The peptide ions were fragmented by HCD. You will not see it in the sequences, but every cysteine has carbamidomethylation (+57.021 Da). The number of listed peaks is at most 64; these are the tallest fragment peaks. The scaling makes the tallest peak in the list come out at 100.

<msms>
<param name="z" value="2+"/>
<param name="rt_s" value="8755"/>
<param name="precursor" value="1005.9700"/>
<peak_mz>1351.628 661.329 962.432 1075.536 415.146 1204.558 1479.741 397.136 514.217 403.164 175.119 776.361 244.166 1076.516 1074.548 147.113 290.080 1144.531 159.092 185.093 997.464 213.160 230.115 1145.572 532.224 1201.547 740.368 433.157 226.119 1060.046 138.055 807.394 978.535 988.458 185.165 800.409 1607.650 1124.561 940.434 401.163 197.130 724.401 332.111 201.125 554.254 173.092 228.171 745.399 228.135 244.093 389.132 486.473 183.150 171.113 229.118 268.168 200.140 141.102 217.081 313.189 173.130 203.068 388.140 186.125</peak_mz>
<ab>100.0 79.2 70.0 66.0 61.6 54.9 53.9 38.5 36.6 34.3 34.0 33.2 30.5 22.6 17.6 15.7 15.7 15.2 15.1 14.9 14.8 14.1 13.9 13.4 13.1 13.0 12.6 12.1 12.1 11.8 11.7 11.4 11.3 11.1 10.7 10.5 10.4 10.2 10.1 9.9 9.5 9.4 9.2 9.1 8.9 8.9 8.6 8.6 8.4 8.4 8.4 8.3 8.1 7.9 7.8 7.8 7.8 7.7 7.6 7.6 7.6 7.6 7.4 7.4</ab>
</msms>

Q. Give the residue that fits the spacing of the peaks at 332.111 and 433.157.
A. A residue mass of 101.048, that of threonine (T), matches the observed gap of 101.046.

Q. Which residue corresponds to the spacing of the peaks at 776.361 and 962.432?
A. It works out to 186.071, which fits tryptophan (W) (residue mass 186.079).

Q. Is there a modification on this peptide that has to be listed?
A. No modification to report.

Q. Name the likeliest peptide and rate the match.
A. DDTTVKFEIWDTAGQER
ID confidence: strong, 90%

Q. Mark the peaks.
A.
175.119 y(1) +R
661.329 y(6)
776.361 y(7) +D
962.432 y(8) +W
1075.536 y(9) +I
1204.558 y(10) +E
1351.628 y(11) +F
1479.741 y(12) +K
740.368 y(12)^2
332.111 b(3) +DDT
433.157 b(4) +T
532.224 b(5) +V
807.394 b(7) +KF
415.146 b(4)-H2O
514.217 b(5)-H2O
203.068 a(2)
997.464 p-NH3^2
173.092 int TA
173.130 int TV-CO
201.125 int TV
217.081 int DT
228.171 int VK
230.115 int TAG
403.164 int WDT
159.092 imm. W

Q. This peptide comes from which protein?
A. Ras-related protein Rab-5A (RAB5A, P20339), residues 65 to 81 (shared; other genes: 2).